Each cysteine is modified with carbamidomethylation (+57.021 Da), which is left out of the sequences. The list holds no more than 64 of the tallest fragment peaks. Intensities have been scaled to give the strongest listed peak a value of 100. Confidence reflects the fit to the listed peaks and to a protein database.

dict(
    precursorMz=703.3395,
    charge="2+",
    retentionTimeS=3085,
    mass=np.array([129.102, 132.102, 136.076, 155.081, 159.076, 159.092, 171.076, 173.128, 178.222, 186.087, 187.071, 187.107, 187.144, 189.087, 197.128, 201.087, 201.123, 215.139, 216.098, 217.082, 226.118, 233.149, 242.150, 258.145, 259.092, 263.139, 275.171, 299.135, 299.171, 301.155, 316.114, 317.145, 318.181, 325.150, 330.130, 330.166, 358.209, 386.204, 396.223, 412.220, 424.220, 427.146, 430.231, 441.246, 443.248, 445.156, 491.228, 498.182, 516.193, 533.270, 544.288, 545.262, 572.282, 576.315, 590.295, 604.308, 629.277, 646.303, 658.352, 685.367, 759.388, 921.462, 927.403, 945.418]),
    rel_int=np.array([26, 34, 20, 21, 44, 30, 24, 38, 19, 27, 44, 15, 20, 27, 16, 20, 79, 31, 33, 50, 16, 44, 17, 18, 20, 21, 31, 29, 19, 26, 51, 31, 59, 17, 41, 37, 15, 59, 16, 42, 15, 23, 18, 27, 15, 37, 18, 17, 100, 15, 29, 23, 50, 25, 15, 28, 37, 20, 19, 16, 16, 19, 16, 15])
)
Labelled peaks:
y(1)+: 132.10
y(2)+: 233.15
b(2)+: 187.07
b(3)+: 316.11
b(4)+: 445.16
b(5)+: 516.19
b(6)+: 629.28
b(9)+: 945.42
y(2)-H2O+: 215.14
y(3)-H2O+: 330.17
y(4)-H2O+: 443.25
y(7)-H2O+: 759.39
b(4)-H2O+: 427.15
b(5)-H2O+: 498.18
b(9)-H2O+: 927.40
a(2)+: 159.08
internal-SQT-H2O: 299.14
internal-SQT: 317.15
internal-AEE: 330.13
internal-ISQT: 430.23
Putative peptide: DAEEAISQTIDTI (prob. 0.99)
Formula: C58H96N14O26
Calculated mass: 1404.6620 Da
Matched intensity: 37%
Cleavages seen: 8 of 12
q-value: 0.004
Protein's organism: Homo sapiens
Observed mass: 1404.664 Da
Peptide ends: one end was not made by the enzyme
Stretches of unproven order: D1-A2, S7-T9, I10-D11

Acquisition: The origin of the sample is Homo sapiens. Enzymatic digestion was performed using trypsin. For these measurements the instrument was Orbitrap Fusion Lumos and fragmentation was done by HCD.